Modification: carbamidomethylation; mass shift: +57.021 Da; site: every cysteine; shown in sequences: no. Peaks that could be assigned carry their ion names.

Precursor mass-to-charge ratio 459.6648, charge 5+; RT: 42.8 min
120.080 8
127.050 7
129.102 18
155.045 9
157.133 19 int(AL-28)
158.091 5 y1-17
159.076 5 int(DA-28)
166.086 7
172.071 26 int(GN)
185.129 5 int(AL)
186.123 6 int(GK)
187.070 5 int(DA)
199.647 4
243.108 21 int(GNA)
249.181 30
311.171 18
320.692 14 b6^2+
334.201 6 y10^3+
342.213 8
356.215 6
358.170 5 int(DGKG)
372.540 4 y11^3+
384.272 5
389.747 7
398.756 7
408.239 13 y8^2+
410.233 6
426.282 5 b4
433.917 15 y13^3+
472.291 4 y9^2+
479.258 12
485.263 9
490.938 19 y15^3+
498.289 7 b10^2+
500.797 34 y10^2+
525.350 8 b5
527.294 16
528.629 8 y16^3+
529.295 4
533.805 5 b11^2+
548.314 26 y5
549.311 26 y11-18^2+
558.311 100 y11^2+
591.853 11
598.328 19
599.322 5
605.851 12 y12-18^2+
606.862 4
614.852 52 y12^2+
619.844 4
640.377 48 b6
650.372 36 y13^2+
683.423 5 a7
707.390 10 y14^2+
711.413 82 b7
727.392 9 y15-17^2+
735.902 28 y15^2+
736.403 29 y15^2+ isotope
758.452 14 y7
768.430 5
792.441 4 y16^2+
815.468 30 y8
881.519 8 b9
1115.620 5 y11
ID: LGRVVDALGNAIDGKGPIGSKTR
Posterior probability: 0.99
Modifications: none; Molecular formula: C98H172N32O31; Precursor error: +0.4 ppm; Bonds covered: 14 of 22; Protein's organism: Homo sapiens; Measured neutral mass: 2293.288 Da; Stretches of unproven order: L1-V4, P17-I18, G19-R23

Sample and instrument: In terms of species, the sample is from Homo sapiens. Fragmentation was done with HCD.